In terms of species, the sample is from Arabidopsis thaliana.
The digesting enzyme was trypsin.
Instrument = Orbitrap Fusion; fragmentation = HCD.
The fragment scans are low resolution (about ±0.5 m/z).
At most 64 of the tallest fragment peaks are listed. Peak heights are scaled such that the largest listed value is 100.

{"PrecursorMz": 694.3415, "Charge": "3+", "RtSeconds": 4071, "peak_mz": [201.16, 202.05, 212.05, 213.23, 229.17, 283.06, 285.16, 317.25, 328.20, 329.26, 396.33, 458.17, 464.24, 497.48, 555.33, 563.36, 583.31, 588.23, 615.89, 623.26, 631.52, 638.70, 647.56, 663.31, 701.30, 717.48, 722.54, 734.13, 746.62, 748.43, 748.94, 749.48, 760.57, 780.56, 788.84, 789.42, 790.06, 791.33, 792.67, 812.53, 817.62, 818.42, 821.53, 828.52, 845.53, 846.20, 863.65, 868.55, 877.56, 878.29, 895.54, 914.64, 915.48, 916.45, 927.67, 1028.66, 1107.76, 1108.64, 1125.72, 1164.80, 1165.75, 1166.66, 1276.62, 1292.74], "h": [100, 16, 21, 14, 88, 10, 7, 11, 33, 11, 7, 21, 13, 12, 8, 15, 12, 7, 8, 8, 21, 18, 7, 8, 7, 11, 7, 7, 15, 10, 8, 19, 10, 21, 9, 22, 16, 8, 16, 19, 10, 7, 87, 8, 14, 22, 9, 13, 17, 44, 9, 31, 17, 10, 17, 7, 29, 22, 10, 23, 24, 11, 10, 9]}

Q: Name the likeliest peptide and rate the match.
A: DIVIGSGM[+15.9949]QGPFDHFFGLK
Reliability: 99%

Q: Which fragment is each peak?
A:
m/z 201.16: a2+
m/z 229.17: b2+
m/z 317.25: y3+
m/z 328.20: b3+
m/z 464.24: y4+
m/z 748.43: y6+
m/z 748.94: y13++
m/z 789.42: b8+
m/z 792.67: y14++
m/z 868.55: y16-H2O++
m/z 877.56: y16++
m/z 1107.76: y9+
m/z 1108.64: y9+ M+1
m/z 1292.74: y11+

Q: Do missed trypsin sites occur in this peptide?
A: Missed cleavages: none.

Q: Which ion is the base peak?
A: The signal at m/z 201.16 is annotated a2+: the first 2 residues (DI), charge 1+, minus CO.

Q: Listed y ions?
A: y3, y4, y6, y9, y11, y13, y14 and y16.

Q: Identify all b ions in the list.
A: b2, b3 and b8.